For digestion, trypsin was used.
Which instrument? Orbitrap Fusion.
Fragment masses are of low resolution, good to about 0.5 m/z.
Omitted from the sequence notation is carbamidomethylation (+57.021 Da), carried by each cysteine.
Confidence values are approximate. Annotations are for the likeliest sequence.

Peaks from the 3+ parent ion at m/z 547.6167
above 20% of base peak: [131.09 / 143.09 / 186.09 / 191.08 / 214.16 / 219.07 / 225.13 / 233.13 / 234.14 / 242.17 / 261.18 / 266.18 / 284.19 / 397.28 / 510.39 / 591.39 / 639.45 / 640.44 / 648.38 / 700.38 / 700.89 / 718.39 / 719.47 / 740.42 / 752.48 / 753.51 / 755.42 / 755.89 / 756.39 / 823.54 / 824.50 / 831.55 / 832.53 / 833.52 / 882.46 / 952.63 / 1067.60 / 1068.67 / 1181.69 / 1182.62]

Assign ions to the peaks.
y2+ +HK: 284.19
y3+ +L: 397.28
y4+ +L: 510.39
y5+ +E: 639.45
y6+ +L: 752.48
y7+ +A: 823.54
y8+ +E: 952.63
y9+ +D: 1067.60
y10+ +N: 1181.69
y10++: 591.39
y12++ +SM: 700.38
b2+ +LQ: 242.17
y2-H2O+: 266.18
y13-H2O++: 755.42
a2+: 214.16
y5+ isotope: 640.44
y6+ isotope: 753.51
y7+ isotope: 824.50
y10+ isotope: 1182.62

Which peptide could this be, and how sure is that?
  LQSMNDEALELLHK, very strong